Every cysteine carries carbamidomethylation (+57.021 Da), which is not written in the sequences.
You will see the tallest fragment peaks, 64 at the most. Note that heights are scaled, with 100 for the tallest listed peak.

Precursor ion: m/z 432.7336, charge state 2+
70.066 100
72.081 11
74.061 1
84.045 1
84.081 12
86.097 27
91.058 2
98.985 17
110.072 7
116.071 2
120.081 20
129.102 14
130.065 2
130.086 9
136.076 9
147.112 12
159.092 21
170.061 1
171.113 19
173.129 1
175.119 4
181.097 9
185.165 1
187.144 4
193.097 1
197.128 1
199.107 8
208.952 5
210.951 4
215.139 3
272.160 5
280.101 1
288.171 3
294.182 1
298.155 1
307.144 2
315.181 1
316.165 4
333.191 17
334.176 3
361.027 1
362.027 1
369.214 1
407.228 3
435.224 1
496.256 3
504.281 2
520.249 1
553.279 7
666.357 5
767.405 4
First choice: PTLGYWK (confident, 99%)
Modified residues: none
Chemical formula: C43H61N9O10
Calculated mass: 863.4541 Da
Mass error: -1.7 ppm
Intensity explained: 76%
Bond coverage: 6 of 6
Measured neutral mass: 863.453 Da
Residues the ladder does not order: none
Peaks accounted for: imm P = 70.07, imm L/I = 86.10, imm W = 159.09, a2 = 171.11, y2 = 333.19, y1-18 = 129.10, y1 = 147.11, imm K-17 = 84.08, y1-17 = 130.09, imm Y = 136.08, b2-18 = 181.10, b2 = 199.11, y4 = 553.28, int. TLG = 272.16, y5 = 666.36, y2-17 = 316.17, y6 = 767.41, int. TL-28 = 187.14, int. LGY = 334.18, int. TL = 215.14, y3 = 496.26, y2-18 = 315.18, imm T = 74.06, b3-18 = 294.18, int. TLGY = 435.22, b4 = 369.21, int. TL-18 = 197.13

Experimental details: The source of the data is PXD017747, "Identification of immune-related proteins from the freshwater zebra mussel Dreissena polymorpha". Species sampled: Dreissena polymorpha. Proteins were cut into peptides with trypsin. Run on Q Exactive HF.